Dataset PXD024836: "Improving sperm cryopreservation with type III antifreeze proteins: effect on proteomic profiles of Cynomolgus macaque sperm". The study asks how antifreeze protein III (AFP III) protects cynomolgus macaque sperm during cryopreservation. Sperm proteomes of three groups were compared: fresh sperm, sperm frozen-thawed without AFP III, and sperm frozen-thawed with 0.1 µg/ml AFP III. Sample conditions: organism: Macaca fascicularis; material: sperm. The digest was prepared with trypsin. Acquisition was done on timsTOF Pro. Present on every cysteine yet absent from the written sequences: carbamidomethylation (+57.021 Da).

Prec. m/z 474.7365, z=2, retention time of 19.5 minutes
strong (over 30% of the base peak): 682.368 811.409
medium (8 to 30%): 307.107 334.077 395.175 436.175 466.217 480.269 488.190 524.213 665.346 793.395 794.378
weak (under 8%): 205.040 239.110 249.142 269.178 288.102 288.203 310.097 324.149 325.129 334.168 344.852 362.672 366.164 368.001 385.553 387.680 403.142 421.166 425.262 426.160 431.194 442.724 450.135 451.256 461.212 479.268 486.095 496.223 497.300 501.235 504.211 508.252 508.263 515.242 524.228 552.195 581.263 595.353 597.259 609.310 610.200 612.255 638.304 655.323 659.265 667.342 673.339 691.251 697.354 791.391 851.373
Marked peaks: 288.203 = y_2 +LR, 425.262 = y_3 +H, 682.368 = y_5 +WA, 811.409 = y_6 +E, 524.228 = b_4, 479.268 = y_4-NH3, 665.346 = y_5-NH3, 793.395 = y_6-H2O, 239.110 = a_2, 508.263 = internal-WAHL
Proposed peptide: HEWAHLR 85%
Mods: none
Calculated mass: 947.4726 Da
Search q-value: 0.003
Neutral mass: 947.458 Da
Cleavage: one end was not made by the enzyme